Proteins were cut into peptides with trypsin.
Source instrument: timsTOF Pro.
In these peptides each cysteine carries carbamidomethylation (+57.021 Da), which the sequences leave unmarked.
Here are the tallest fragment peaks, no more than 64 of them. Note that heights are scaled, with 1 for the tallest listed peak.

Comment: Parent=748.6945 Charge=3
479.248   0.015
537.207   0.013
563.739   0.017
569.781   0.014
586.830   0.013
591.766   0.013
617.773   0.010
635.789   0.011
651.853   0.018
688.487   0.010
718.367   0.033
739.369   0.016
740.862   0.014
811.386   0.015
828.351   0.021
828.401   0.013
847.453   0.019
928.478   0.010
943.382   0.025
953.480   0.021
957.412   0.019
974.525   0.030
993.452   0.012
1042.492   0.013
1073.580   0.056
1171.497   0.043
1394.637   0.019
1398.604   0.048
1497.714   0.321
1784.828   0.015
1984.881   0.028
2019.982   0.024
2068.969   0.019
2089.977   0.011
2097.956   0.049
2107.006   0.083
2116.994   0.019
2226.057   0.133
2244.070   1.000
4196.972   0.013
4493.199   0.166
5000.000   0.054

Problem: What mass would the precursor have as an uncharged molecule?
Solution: Taking the proton mass 1.00728 off the m/z and then multiplying by 3 gives 2243.062 Da.

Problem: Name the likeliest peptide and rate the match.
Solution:
- HSDGSKTDDEVVQKEEEAIK: high, 99%

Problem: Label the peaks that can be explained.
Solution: 479.248 is y8-NH3++ | 586.830 is y10++ | 635.789 is b12++ | 718.367 is y6+ | 828.351 is b8+ | 943.382 is b9+ | 957.412 is b17++ | 974.525 is y8+ | 1073.580 is y9+ | 1171.497 is b11+ | 1398.604 is b13+ | 1784.828 is b16+ | 1984.881 is b18+ | 2019.982 is y18+ | 2089.977 is y19-NH3+ | 2097.956 is b19+ | 2107.006 is y19+ | 2244.070 is prec+

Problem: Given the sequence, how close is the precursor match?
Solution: By calculation the m/z is 748.6924, which means an error of +2.8 ppm.